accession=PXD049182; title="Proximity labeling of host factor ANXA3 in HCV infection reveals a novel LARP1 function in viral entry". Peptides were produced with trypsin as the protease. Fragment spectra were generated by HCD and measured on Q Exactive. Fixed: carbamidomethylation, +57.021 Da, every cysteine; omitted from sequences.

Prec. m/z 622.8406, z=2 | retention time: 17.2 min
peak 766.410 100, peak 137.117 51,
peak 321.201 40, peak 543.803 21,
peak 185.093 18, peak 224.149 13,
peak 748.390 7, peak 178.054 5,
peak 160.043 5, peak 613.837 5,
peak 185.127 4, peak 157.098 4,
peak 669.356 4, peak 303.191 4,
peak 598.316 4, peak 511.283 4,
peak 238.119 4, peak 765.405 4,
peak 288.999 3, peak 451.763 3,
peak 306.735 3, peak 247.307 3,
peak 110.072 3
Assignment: ASPSK[Label:13C(6)15N(2)]PASAPASR[Label:13C(6)15N(4)] (very high, 99%)
Modifications: a heavy SILAC label on K5 and a heavy SILAC label on R13
Precursor error: +2.2 ppm
Bonds covered: 7 of 12
Identified fragments:
185.13 y1
511.28 y5
598.32 y6
669.36 y7
766.41 y8
451.76 y9²⁺
543.80 y11²⁺
748.39 y8-H2O
238.12 b3-H2O
613.84 parent-H2O²⁺
157.10 int(SP-CO)
185.09 int(SP)
224.15 int(SK[Label:13C(6)15N(2)])
303.19 int(PSK[Label:13C(6)15N(2)]-H2O)
321.20 int(PSK[Label:13C(6)15N(2)])